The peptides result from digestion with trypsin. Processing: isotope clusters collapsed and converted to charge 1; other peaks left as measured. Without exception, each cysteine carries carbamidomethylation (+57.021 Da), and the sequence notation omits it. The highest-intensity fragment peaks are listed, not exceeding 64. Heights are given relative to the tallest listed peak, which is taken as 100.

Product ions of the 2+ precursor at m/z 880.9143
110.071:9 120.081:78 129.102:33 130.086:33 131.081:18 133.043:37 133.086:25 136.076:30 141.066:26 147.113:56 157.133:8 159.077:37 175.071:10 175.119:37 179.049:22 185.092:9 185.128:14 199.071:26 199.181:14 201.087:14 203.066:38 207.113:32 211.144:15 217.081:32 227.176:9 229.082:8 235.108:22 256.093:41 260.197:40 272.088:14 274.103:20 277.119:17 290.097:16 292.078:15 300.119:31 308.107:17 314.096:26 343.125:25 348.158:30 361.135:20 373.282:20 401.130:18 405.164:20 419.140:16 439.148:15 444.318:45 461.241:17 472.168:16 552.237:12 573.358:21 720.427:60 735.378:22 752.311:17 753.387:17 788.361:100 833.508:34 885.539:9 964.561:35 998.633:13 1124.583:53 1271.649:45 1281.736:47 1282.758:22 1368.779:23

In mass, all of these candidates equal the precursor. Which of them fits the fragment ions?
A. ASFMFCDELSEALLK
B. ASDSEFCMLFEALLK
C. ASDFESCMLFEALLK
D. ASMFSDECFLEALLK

Selected: B, ASDSEFCMLFEALLK. Matched b and y ions: 6 for A, 13 for B, 11 for C and 7 for D.

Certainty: 99%
Peak annotations: 147.113 -> y1+; 260.197 -> y2+; 373.282 -> y3+; 444.318 -> y4+; 573.358 -> y5+; 720.427 -> y6+; 833.508 -> y7+; 964.561 -> y8+; 1124.583 -> y9+; 1271.649 -> y10+; 159.077 -> b2+; 274.103 -> b3+; 361.135 -> b4+; 129.102 -> y1-H2O+; 130.086 -> y1-NH3+; 141.066 -> b2-H2O+; 256.093 -> b3-H2O+; 343.125 -> b4-H2O+; 472.168 -> b5-H2O+; 131.081 -> a2+; 157.133 -> internal AL-CO; 175.071 -> internal SD-CO; 185.128 -> internal AL; 199.071 -> internal SE-H2O; 199.181 -> internal LL-CO; 201.087 -> internal EA; 203.066 -> internal SD; 217.081 -> internal SE; 227.176 -> internal LL; 272.088 -> internal SDS-H2O; 277.119 -> internal EF; 290.097 -> internal SDS; 292.078 -> internal CM; 308.107 -> internal FC; 348.158 -> internal FEA; 405.164 -> internal CML; 419.140 -> internal SDSE; 439.148 -> internal FCM; 461.241 -> internal LFEA; 120.081 -> imm(F); 133.043 -> imm(C(cam))